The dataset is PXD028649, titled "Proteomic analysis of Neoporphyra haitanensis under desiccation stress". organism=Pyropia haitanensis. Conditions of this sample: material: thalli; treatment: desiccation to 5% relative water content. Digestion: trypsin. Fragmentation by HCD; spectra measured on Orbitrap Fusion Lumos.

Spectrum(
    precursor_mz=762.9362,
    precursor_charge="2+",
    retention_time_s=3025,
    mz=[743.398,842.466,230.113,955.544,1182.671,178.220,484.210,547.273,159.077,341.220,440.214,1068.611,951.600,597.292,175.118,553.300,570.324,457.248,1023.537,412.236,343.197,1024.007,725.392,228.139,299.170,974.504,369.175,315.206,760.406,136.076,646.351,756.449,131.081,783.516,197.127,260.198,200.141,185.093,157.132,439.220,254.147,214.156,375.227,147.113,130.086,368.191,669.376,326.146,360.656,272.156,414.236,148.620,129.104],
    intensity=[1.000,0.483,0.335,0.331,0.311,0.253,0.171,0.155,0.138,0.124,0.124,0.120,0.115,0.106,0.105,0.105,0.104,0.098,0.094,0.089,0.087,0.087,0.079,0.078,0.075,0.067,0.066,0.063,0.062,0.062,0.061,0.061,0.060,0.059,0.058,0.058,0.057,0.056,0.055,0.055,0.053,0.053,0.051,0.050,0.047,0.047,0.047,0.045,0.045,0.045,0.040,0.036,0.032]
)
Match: SAAINLIVPVGDDIK - 99%
Mods: none; Elemental formula: C68H117N17O22; Error: +1.3 ppm; Explained intensity: 69%; Bonds covered: 12 of 14; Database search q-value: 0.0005; Neutral mass: 1523.858 Da; Order not fixed by the main ion series: S1-A2, G11-D12
Fragment assignments: 129.104 y(1)-18, 130.086 y(1)-17, 131.081 a(2), 147.113 y(1), 159.077 b(2), 197.127 internal-VP, 230.113 b(3), 260.198 y(2), 299.170 internal-AIN, 315.206 a(4), 341.220 internal-INL, 343.197 b(4), 369.175 internal-PVGD, 375.227 y(3), 440.214 b(5)-17, 457.248 b(5), 547.273 y(5), 553.300 b(6)-17, 570.324 b(6), 597.292 internal-PVGDDI, 646.351 y(6), 725.392 y(7)-18, 743.398 y(7), 842.466 y(8), 955.544 y(9), 1068.611 y(10), 1182.671 y(11)